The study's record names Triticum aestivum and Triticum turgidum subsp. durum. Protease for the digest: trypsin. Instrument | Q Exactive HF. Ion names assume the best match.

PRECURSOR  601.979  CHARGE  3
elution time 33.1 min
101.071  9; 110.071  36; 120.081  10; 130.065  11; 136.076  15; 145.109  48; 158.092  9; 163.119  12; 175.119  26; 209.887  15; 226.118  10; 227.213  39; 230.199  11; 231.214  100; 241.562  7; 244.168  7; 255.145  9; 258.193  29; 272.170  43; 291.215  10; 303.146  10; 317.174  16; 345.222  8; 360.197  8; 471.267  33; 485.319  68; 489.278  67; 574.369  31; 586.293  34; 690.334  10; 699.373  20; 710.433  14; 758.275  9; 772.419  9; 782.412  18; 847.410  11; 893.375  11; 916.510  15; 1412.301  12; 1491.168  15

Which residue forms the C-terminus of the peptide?
Arginine, written R.

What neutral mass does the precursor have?
The neutral mass is 1802.915 Da, from (m/z − 1.00728) × 3.

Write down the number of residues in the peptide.
Number of residues: 14.

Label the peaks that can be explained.
y1 +R	175.119
y2 +P	272.170
y5 +GQE	586.293
y6 +L	699.373
b1 +(+144.10)-L	258.193
b3 +IN	485.319
b5 +PQ	710.433
y1-NH3	158.092
y2-NH3	255.145
y7-CH4SO	782.412
a1	230.199
immonium Q	101.071
whole tag	145.109

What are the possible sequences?
(+144.10)-LINPQTM(+15.99)M(+15.99)LGQEPR
Match confidence: very strong

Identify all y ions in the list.
y1, y2, y5 and y6.

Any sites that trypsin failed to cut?
Zero.